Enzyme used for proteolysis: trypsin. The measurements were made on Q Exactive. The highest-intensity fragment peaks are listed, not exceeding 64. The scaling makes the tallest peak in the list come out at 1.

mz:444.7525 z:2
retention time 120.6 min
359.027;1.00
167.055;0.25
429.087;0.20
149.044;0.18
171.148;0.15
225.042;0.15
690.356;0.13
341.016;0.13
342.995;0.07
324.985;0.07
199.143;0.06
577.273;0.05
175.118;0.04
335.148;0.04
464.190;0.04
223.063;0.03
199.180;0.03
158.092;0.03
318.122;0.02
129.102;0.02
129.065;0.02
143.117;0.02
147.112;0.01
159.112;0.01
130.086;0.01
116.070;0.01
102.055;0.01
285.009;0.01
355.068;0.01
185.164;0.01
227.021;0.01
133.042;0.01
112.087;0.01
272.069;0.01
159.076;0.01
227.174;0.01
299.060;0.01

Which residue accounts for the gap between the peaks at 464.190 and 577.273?
For a gap of 113.083, the match is leucine or isoleucine (L/I), with residue mass 113.084.

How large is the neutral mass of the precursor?
Take the m/z, subtract 1.00728, multiply what remains by 2, and you get 887.490 Da.

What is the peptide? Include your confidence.
VVLIEC[+57.0215]R (confidence 0.99)

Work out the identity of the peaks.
{"175.118": "y1", "335.148": "y2", "464.190": "y3", "577.273": "y4", "690.356": "y5", "199.143": "b2", "158.092": "y1-NH3", "318.122": "y2-NH3", "171.148": "a2", "102.055": "imm(E)", "112.087": "imm(R-NH3)", "133.042": "imm(C(cam))"}

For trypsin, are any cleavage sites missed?
No.